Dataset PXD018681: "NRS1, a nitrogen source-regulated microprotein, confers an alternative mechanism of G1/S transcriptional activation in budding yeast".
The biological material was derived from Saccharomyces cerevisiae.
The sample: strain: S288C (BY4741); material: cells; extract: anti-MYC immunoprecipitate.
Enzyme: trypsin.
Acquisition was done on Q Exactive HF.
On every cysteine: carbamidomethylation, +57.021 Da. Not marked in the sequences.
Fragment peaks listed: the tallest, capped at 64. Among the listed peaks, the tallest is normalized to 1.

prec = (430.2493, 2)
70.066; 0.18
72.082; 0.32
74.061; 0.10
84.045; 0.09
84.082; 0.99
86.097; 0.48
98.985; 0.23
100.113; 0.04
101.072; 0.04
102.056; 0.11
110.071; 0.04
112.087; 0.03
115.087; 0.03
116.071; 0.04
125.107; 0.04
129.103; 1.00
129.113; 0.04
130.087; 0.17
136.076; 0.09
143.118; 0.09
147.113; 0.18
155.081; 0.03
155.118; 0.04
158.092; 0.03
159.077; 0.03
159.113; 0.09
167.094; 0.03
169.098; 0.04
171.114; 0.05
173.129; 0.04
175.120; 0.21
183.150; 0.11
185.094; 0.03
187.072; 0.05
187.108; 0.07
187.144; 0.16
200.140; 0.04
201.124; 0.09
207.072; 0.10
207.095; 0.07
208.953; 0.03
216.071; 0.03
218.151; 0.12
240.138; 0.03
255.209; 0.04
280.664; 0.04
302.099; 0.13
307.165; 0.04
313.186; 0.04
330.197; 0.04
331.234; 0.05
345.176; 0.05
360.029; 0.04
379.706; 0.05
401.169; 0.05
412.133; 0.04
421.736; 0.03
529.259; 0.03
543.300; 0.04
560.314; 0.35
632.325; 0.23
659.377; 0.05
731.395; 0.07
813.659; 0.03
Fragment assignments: 147.113: y1; 218.151: y2; 331.234: y3; 632.325: y6; 731.395: y7; 529.259: b5; 129.103: y1-H2O; 130.087: y1-NH3; 200.140: y2-H2O; 201.124: y2-NH3; 421.736: p-NH3^2; 302.099: internal GED; 401.169: internal VGED; 72.082: Imm-V; 84.045: Imm-E-H2O; 84.082: Imm-K-NH3; 86.097: Imm-L/I; 102.056: Imm-E
ID: KVGEDIAK - 98%
Chemical formula: C37H66N10O13 | Monoisotopic mass: 858.4811 Da | Mass error: +3.4 ppm | Explained intensity: 58% | Bonds covered: 5 of 7 | Organism: Saccharomyces cerevisiae | Neutral mass: 858.484 Da